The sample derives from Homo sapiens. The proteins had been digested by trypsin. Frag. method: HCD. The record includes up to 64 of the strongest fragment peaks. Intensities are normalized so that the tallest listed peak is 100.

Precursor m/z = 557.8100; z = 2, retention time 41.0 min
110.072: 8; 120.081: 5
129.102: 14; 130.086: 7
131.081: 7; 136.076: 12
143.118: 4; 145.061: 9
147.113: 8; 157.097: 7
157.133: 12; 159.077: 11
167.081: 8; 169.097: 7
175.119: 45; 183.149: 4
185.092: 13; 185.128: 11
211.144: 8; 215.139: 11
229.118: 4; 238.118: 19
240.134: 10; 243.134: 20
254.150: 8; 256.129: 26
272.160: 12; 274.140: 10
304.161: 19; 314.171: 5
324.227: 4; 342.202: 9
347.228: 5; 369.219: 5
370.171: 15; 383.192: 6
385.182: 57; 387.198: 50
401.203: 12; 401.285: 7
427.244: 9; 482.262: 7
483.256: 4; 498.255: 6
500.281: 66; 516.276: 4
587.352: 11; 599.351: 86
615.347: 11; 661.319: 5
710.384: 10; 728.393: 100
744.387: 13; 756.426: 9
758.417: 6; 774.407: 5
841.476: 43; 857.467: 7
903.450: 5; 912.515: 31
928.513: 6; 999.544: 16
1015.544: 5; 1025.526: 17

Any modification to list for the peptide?
The answer is yes: deamidation on N9.

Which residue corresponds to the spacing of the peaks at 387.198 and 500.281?
The peaks are 113.083 apart, matching leucine or isoleucine (L/I) with residue mass 113.084.

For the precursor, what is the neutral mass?
Neutral mass = 2 × (m/z − 1.00728) = 1113.605 Da.

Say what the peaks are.
728.39 (y6) | 599.35 (y5) | 500.28 (y4) | 387.20 (y3) | 175.12 (y1) | 841.48 (y7) | 256.13 (b3-H2O) | 243.13 (int LE) | 370.17 (y3-NH3) | 215.14 (int LE-CO) | 710.38 (y6-H2O) | 274.14 (b3) | 342.20 (int LEV) | 211.14 (int LP) | 169.10 (b2-H2O) | 928.51 (y8) | 498.26 (b5-H2O) | 1015.54 (y9) | 369.22 (b4-H2O) | 229.12 (int EV) | 483.26 (y4-NH3) | 183.15 (int LP-CO)

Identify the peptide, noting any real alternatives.
#1 VSSLEVLPN[Deamidated]R (99%)

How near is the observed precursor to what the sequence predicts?
Using the theoretical m/z of 557.8088, one obtains an error of +2.2 ppm.

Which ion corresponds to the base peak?
m/z 728.393 is due to y6, that is, the last 6 residues (EVLPNR), charge 1+.

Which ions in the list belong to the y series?
y1, y3, y4, y5, y6, y7, y8 and y9.